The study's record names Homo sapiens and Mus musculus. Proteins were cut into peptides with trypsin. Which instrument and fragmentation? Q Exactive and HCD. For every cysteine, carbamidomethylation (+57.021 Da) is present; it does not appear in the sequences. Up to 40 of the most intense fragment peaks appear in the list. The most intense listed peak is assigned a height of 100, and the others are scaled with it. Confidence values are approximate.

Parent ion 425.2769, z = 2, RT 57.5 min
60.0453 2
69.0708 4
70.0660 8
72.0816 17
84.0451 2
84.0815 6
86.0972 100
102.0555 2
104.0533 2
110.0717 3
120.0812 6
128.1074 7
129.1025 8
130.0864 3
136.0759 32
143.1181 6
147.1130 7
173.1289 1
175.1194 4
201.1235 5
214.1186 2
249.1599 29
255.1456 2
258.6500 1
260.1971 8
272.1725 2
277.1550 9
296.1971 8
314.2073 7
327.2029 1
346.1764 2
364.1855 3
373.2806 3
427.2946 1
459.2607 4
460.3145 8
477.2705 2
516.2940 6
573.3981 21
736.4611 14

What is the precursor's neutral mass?
M = (m/z − 1.00728) × 2 = 848.539 Da.

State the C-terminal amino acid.
K (lysine).

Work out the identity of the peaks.
147.1130: y1
260.1971: y2
373.2806: y3
460.3145: y4
573.3981: y5
736.4611: y6
277.1550: b2
477.2705: b4
129.1025: y1-18
130.0864: y1-17
459.2607: b4-18
249.1599: a2
173.1289: int(IS-28)
201.1235: int(IS)
296.1971: int(ISL-18)
314.2073: int(ISL)
346.1764: int(YIS-18)
364.1855: int(YIS)
427.2946: int(ISLL)
60.0453: imm. S
84.0815: imm. K-17
86.0972: imm. L/I
136.0759: imm. Y

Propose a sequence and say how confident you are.
IYISLLK, 99%

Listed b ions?
b2 and b4.

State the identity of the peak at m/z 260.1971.
m/z 260.1971 corresponds to y2, i.e. the last 2 residues (LK), charge 1+.